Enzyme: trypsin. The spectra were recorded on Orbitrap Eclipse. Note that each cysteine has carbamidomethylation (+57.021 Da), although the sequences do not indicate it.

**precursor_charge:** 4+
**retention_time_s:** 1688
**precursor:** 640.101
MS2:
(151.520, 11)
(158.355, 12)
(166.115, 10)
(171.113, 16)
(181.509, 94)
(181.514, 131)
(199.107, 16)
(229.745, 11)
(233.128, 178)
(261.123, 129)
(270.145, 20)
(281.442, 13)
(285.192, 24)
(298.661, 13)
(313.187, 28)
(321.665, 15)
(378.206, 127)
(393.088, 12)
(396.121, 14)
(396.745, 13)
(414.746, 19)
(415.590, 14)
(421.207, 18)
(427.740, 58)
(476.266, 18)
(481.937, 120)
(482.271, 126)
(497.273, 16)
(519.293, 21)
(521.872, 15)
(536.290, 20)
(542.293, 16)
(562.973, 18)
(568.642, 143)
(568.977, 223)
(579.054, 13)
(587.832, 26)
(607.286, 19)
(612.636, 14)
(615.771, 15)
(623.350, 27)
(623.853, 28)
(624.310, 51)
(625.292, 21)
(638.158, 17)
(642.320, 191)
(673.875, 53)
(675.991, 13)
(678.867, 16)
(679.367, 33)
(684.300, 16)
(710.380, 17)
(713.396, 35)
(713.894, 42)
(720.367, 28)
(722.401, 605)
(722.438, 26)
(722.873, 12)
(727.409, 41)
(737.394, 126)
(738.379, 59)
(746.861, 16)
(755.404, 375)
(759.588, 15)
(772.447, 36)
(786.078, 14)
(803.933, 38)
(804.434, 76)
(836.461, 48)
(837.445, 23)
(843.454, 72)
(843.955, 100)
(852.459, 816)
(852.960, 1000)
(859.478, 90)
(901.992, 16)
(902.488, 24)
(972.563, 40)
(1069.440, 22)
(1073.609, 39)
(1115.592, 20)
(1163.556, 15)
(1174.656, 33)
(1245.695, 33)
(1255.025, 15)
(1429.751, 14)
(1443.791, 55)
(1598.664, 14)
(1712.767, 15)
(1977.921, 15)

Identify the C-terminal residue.
Lysine, symbol K.

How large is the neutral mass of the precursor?
Neutral mass = 4 × (m/z − 1.00728) = 2556.375 Da.

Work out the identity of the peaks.
y16^2+ M+1 852.960, y16^2+ 852.459, y14^2+ 722.401, b9 755.404, y16^3+ M+1 568.977, b8 642.320, internal PY-CO 233.128, y16^3+ 568.642, internal PY 261.123, y14^3+ M+1 482.271, b9-H2O 737.394, y14^3+ 481.937, y16-H2O^2+ M+1 843.955, y8 859.478, y16-H2O^2+ 843.454, b9-NH3 738.379, y14 1443.791, y13^2+ 673.875, b8-H2O 624.310, b10-H2O 836.461, y14-NH3^2+ 713.894, a9 727.409, y9 972.563, y10 1073.609, y15^2+ 803.933, y7 772.447, y14-H2O^2+ 713.396, y12 1245.695, y11 1174.656, b4 313.187, y12^2+ M+1 623.853, y12^2+ 623.350, y11^2+ 587.832, y17^2+ M+1 902.488, a4 285.192, b10-NH3 837.445, b8-NH3 625.292, y5 519.293, y15^3+ 536.290, internal PTA 270.145, internal PT 199.107, internal PT-CO 171.113, y17^2+ 901.992

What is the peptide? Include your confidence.
VGGVGGTNLVPYPTATTISPRPFGAK
Est. probability: 0.99
Lower-ranked matches: none

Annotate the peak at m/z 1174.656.
Assignment for m/z 1174.656: y11, i.e. the last 11 residues (TTISPRPFGAK), charge 1+.